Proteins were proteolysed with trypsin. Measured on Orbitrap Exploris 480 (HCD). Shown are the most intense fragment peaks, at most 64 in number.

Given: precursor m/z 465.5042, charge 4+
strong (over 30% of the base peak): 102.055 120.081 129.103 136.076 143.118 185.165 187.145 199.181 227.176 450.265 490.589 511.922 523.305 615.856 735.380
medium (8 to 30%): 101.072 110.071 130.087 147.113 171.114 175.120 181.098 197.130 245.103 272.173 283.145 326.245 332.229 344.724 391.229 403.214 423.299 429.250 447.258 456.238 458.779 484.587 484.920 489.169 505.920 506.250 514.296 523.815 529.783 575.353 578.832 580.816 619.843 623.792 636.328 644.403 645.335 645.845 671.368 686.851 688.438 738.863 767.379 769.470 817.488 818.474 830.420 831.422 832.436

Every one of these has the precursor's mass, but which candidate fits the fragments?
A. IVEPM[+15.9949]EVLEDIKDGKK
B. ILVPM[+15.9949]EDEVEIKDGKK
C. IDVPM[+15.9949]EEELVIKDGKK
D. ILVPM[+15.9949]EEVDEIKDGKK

Choice B (ILVPM[+15.9949]EDEVEIKDGKK).

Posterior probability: 0.99
Marked peaks: imm(E) = 102.055; y1-18 = 129.103; y1-17 = 130.087; y1 = 147.113; a2 = 199.181; b2 = 227.176; b3 = 326.245; y3 = 332.229; y6^2 = 344.724; b4 = 423.299; y4-18 = 429.250; y4 = 447.258; y8-17^2 = 450.265; y8^2 = 458.779; PM[+15.9949]ED internal = 489.169; y13^3 = 511.922; y9-18^2 = 514.296; y9^2 = 523.305; y5 = 575.353; y10^2 = 580.816; y11-18^2 = 636.328; y11^2 = 645.335; y6 = 688.438; y13-64^2 = 735.380; y13^2 = 767.379; y7 = 817.488